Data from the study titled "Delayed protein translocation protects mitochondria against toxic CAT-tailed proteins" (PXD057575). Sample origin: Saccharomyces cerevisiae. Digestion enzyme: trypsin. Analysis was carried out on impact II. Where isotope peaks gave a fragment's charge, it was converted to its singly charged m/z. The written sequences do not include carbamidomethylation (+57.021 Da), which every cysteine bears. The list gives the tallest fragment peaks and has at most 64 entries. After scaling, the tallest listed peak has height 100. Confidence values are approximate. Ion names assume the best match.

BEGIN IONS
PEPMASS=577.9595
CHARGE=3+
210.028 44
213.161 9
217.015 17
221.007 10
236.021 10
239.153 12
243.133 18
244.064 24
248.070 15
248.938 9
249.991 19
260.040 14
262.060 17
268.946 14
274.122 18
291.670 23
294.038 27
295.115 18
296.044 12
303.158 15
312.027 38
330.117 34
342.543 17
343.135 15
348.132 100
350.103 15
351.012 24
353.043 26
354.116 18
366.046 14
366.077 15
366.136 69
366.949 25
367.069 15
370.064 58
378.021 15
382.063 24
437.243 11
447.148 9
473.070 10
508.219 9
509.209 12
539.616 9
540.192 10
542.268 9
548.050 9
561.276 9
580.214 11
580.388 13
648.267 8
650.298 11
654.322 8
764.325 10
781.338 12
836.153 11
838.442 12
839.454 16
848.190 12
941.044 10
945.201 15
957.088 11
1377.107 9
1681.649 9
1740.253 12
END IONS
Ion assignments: 654.322: y5, 838.442: y7 +AL, 274.122: b2 +LC, 508.219: b4 +SF, 650.298: b6 +AA, 781.338: b7 +M
Interpretation: LCSFAAMIALICYAK (0.90)
Elemental formula: C78H126N18O20S3 | Bond coverage: 6 of 14 | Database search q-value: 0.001 | Protein match: Vacuolar aminopeptidase 1 (APE1, P14904) | Residues: 306-320 | Species: Saccharomyces cerevisiae | Measured neutral mass: 1730.857 Da